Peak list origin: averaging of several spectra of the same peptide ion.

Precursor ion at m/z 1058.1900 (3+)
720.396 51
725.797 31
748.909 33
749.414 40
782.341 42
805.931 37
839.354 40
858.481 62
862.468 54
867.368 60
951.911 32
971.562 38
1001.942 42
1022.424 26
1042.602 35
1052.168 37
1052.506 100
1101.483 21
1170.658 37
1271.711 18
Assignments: y15^2 720.396; y16^2 748.909; y16^2 M+1 749.414; y17^2 805.931; y8 858.481; y18^2 862.468; b16^2 867.368; y9 971.562; b19^2 1001.942; y10 1042.602; prec-18^3 1052.168; prec-17^3 1052.506; b22^2 1101.483; y12 1170.658; y13 1271.711
Candidates:
* GC(cam)YVATGHSC(cam)WGILNGPATGAALAELILDGK, probability 0.90
Elemental formula: C139H218N38O43S2
Cleavages seen: 9 of 30
Protein match: D-amino-acid oxidase (DAO, C0PBF8)
Protein's organism: Zea mays
Order taken from the database: G1-I13, P17-A18, G20-A21, A24-K31

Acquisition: Organism of origin: Zea mays. The fragmentation method was CID.